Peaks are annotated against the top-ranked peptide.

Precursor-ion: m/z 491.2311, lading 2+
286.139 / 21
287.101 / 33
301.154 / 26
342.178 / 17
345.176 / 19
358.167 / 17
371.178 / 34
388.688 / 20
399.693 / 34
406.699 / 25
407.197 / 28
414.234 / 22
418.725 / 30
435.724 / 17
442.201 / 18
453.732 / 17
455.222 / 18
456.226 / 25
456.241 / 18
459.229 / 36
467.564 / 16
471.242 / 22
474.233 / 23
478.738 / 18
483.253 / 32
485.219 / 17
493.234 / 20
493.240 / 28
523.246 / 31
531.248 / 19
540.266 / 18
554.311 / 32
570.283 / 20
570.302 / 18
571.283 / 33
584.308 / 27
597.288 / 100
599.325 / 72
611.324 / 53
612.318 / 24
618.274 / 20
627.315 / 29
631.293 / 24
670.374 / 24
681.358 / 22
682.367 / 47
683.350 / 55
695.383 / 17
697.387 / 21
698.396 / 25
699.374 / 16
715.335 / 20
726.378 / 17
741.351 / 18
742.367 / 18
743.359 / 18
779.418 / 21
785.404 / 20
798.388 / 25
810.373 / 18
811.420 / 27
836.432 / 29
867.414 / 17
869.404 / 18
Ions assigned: 442.20 b5; 523.25 y4-17; 540.27 y4; 597.29 y5; 867.41 y8
Rank 1: NGNVGETYK (prob. 85%)
PTMs: none
Molecular formula: C41H64N12O16
Theoretical neutral mass: 980.4563 Da
Error: -8.8 ppm
Intensity explained: 11%
Bond coverage: 3 of 8
Observed mass: 980.448 Da

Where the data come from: Species sampled: Phocaeicola dorei CL02T00C15. Biofilms in SAB+ medium under anaerobic conditions; tryptic digestion; label-free nanoLC (C18 PepSep) coupled to timsTOF Pro in DDA-PASEF mode. Sample conditions: strain: CL02T00C15; medium: SAB+ broth. Digestion enzyme: trypsin. Tandem mass spectra were obtained on timsTOF Pro.